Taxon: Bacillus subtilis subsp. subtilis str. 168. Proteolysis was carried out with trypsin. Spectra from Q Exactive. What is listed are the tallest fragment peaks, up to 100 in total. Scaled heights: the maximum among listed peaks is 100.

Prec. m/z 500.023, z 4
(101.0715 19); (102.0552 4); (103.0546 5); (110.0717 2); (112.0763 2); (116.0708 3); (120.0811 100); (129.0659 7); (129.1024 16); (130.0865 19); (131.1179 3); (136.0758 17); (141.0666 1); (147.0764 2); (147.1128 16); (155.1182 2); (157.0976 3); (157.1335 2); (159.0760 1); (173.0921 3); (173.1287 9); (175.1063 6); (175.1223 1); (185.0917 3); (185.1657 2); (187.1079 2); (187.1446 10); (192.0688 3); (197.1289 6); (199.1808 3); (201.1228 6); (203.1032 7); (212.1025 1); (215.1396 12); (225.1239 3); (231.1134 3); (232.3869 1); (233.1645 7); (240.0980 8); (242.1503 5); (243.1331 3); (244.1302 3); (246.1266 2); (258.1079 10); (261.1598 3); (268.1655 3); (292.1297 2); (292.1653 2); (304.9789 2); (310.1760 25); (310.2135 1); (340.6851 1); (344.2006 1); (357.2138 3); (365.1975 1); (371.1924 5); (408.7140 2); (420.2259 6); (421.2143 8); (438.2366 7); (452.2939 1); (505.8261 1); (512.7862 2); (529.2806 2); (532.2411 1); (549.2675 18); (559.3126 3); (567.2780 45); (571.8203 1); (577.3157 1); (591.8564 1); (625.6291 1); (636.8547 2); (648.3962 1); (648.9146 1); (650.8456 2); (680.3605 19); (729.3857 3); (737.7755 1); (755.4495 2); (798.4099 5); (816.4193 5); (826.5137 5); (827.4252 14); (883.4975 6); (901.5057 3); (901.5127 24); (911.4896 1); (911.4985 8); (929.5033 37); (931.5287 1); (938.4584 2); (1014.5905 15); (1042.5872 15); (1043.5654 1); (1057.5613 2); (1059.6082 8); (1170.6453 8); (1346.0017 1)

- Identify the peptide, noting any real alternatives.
  LSKRDESIIQFIEQYK
Posterior probability: 0.99

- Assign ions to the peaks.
  imm. Q (101.0715), imm. E (102.0552), imm. F (120.0811), y1-H2O (129.1024), y1-NH3 (130.0865), imm. Y (136.0758), y2-NH3²⁺ (147.0764), y1 (147.1128), a2 (173.1287), b2 (201.1228), int IE-CO (215.1396), int IE-H2O (225.1239), int FI-CO (233.1645), int EQ-H2O (240.0980), int IQ (242.1503), int IE (243.1331), int EQ (258.1079), int FI (261.1598), int QY (292.1297), b5-NH3²⁺ (292.1653), y2 (310.1760), y5²⁺ (340.6851), b6²⁺ (365.1975), int IEQ (371.1924), b7²⁺ (408.7140), y3-H2O (420.2259), y3 (438.2366), y4-H2O (549.2675), y4 (567.2780), b10-NH3²⁺ (577.3157), b11-NH3²⁺ (650.8456), y5 (680.3605), b6 (729.3857), b7-H2O (798.4099), b7 (816.4193), y6 (827.4252), a8 (901.5057), b8-H2O (911.4985), b8 (929.5033), y7-NH3 (938.4584), a9 (1014.5905), b9 (1042.5872), b10 (1170.6453)